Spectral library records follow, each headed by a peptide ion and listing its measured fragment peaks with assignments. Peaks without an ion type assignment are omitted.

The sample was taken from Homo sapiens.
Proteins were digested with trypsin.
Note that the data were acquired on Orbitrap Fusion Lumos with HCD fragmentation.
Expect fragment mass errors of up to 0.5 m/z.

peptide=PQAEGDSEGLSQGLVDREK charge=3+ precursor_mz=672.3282
129.1  11 y_1-H2O
198.1  14 a_2
226.1  30 b_2
297.2  11 b_3
408.7  11 y_7++
516.4  21 y_9++
547.3  12 y_4
601.6  10 y_11++
646.3  15 y_5
709.5  15 y_13++
795.7  26 y_15++
816.5  37 y_7
817.4  18 y_7 13C
860.1  22 y_16++
871.4  16 b_9
886.5  12 y_17-H2O++
895.7  100 y_17++
944.5  15 y_8
945.5  11 y_8 13C
950.7  16 y_18-H2O++
959.6  18 y_18++
1031.6  30 y_9
1032.6  11 y_9 13C
ID confidence: 99%

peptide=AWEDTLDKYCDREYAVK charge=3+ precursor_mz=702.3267
147.2  8 y_1
159.1  12 W immonium
230.2  25 a_2
258.2  31 b_2
585.2  9 b_5-H2O
603.2  10 b_5
613.2  8 b_10++
638.0  16 y_10++
678.8  16 y_16+++
695.6  8 y_11++
696.5  9 precursor-H2O+++
752.2  10 y_12++
765.5  8 y_6
793.6  8 y_13-H2O++
802.6  26 y_13++
860.1  46 y_14++
924.7  100 y_15++
930.6  9 b_15++
1017.7  9 y_16++
ID confidence: 99%